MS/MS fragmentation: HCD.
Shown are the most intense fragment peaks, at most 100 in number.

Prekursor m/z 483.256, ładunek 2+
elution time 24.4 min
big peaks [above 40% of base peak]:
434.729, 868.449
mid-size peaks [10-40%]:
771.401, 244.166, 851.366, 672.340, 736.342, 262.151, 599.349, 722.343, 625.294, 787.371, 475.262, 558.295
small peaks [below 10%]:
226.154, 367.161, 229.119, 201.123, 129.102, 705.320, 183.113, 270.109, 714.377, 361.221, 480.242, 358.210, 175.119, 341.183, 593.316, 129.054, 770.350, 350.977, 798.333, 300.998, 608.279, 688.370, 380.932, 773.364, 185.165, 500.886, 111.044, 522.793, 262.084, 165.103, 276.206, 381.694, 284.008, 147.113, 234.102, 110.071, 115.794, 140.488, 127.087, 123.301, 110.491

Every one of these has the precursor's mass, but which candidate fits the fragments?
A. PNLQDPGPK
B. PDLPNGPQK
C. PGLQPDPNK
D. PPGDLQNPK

D - PPGDLQNPK. How many b and y ions does each candidate match? 5 for A, 3 for B, 4 for C and 11 for D.

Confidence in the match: 0.99
Annotation:
129.102: y1-H2O
147.113: y1
201.123: internal DL-CO
226.154: y2-H2O
229.119: internal DL
244.166: y2
270.109: internal PGD
341.183: y3-NH3
358.210: y3
367.161: b4
434.729: y8++
480.242: b5
599.349: y5
625.294: internal PGDLQN
705.320: b7-NH3
714.377: y6
722.343: b7
771.401: y7
868.449: y8